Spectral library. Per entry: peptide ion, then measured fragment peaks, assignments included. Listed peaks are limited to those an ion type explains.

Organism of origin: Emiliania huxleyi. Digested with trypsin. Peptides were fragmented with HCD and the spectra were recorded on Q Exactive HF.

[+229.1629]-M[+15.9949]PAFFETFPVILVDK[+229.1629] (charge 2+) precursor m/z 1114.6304
120.081: 0.25 <imm F> / 230.170: 1.00 <tag ion> / 310.212: 0.05 <int(PVI)> / 316.165: 0.07 <int(PAF)>
359.250: 0.03 <y1-NH3> / 376.276: 0.52 <y1> / 377.206: 0.12 <b1> / 410.261: 0.03 <b2-CH4SO>
423.297: 0.03 <int(PVIL)> / 481.298: 0.09 <b3-CH4SO> / 491.303: 0.10 <y2> / 545.296: 0.02 <b3>
590.370: 0.05 <y3> / 628.367: 0.10 <b4-CH4SO> / 703.456: 0.04 <y4> / 775.435: 0.05 <b5-CH4SO>
816.539: 0.04 <y5> / 904.478: 0.06 <b6-CH4SO> / 1005.522: 0.03 <b7-CH4SO> / 1012.660: 0.05 <y7>
Confidence: confident

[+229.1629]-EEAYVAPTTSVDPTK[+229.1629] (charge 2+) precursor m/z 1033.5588
136.076: 0.03 <imm Y> / 171.113: 0.01 <int(VA)> / 230.170: 0.53 <tag ion> / 331.218: 0.12 <a1>
359.213: 0.23 <b1> / 359.249: 0.01 <y1-NH3> / 376.276: 0.44 <y1> / 459.313: 0.02 <y2-H2O>
460.261: 0.12 <a2> / 477.324: 0.10 <y2> / 488.256: 0.48 <b2> / 531.298: 0.09 <a3>
556.364: 0.05 <y3-H2O> / 559.293: 0.50 <b3> / 574.376: 1.00 <y3> / 601.284: 0.03 <int(PTTSVD)>
689.404: 0.04 <y4> / 694.361: 0.19 <a4> / 722.356: 0.45 <b4> / 793.431: 0.05 <a5>
821.425: 0.21 <b5> / 892.462: 0.13 <b6> / 1174.651: 0.02 <y9>
Confidence: confident

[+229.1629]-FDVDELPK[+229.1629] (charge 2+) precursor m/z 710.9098
120.081: 0.06 <imm F> / 187.108: 0.01 <int(DV-CO)> / 215.103: 0.02 <int(DV)> / 230.170: 1.00 <tag ion>
245.077: 0.03 <int(DE)> / 349.244: 0.13 <a1> / 376.276: 0.24 <y1> / 377.239: 0.14 <b1>
455.318: 0.03 <y2-H2O> / 473.329: 0.83 <y2> / 492.266: 0.54 <b2> / 563.339: 0.04 <a3>
586.413: 0.07 <y3> / 591.335: 0.07 <b3> / 697.445: 0.05 <y4-H2O> / 706.361: 0.34 <b4>
715.456: 0.07 <y4> / 807.409: 0.05 <a5> / 830.481: 0.03 <y5> / 835.404: 0.23 <b5>
920.492: 0.04 <a6> / 929.549: 0.03 <y6> / 948.488: 0.09 <b6>
Confidence: confident

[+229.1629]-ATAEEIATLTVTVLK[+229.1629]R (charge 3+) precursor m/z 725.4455
102.055: 0.07 <imm E> / 145.097: 0.07 <int(TA-CO)> / 155.082: 0.06 <int(TA-H2O)> / 173.092: 0.16 <int(TA)>
173.129: 0.10 <int(TV-CO)> / 175.119: 0.38 <y1> / 187.144: 0.10 <int(TL-CO)> / 197.129: 0.07 <int(TL-H2O)>
201.087: 0.09 <int(AE)> / 201.124: 0.10 <int(TV)> / 215.139: 0.08 <int(TL)> / 230.170: 0.99 <tag ion>
259.093: 0.07 <int(EE)> / 273.212: 0.18 <a1> / 301.207: 0.28 <b1> / 374.260: 0.06 <a2>
402.255: 0.16 <b2> / 473.293: 0.19 <b3> / 515.351: 0.06 <y2-NH3> / 602.335: 0.41 <b4>
628.434: 0.06 <y3-NH3> / 645.462: 0.06 <y3> / 665.935: 0.07 <y10++> / 703.383: 0.12 <a5>
731.378: 1.00 <b5> / 744.530: 0.07 <y4> / 844.461: 0.22 <b6> / 845.577: 0.16 <y5>
915.499: 0.19 <b7> / 944.647: 0.13 <y6> / 998.536: 0.13 <b8-H2O> / 1016.548: 0.08 <b8>
1045.694: 0.21 <y7> / 1158.779: 0.08 <y8> / 1330.864: 0.07 <y10>
Confidence: confident

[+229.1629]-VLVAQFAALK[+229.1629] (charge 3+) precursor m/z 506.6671
101.072: 0.03 <imm Q> / 120.081: 1.00 <imm F> / 191.118: 0.05 <int(FA-CO)> / 200.103: 0.05 <int(AQ)>
219.113: 0.03 <int(FA)> / 230.171: 0.22 <tag ion> / 290.151: 0.01 <int(FAA)> / 301.244: 0.03 <a1>
329.239: 0.10 <b1> / 376.276: 0.33 <y1> / 442.323: 0.19 <b2> / 489.360: 0.18 <y2>
513.397: 0.02 <a3> / 541.392: 0.34 <b3> / 560.398: 0.16 <y3> / 612.429: 0.16 <b4>
631.435: 0.05 <y4> / 712.491: 0.02 <a5> / 740.488: 0.17 <b5> / 778.504: 0.01 <y5>
Confidence: confident

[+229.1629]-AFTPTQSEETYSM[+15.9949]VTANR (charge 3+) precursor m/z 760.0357
101.071: 0.05 <imm Q> / 102.055: 0.06 <imm E> / 136.076: 0.32 <imm Y> / 158.093: 0.11 <y1-NH3>
171.113: 0.06 <int(TP-CO)> / 175.119: 0.45 <y1> / 181.097: 0.18 <int(TP-H2O)> / 189.087: 0.08 <int(SE-CO)>
199.072: 0.11 <int(SE-H2O)> / 199.108: 0.07 <int(TP)> / 217.082: 0.14 <int(SE)> / 230.170: 0.67 <tag ion>
235.075: 0.05 <int(SM[+15.9949])> / 272.135: 0.13 <y2-NH3> / 273.213: 0.13 <a1> / 289.162: 0.13 <y2>
301.208: 0.34 <b1> / 309.156: 0.07 <int(PTQ-H2O)> / 327.166: 0.06 <int(PTQ)> / 360.199: 0.24 <y3>
420.281: 0.11 <a2> / 448.276: 0.47 <b2> / 461.247: 0.30 <y4> / 521.329: 0.14 <a3>
531.314: 0.18 <b3-H2O> / 549.324: 1.00 <b3> / 560.315: 0.17 <y5> / 643.353: 0.11 <y6-CH4SO>
729.414: 0.09 <b5-H2O> / 730.385: 0.18 <y7-CH4SO> / 747.424: 0.13 <b5> / 875.483: 0.12 <b6>
893.448: 0.07 <y8-CH4SO> / 962.514: 0.05 <b7> / 994.496: 0.05 <y9-CH4SO>
Confidence: confident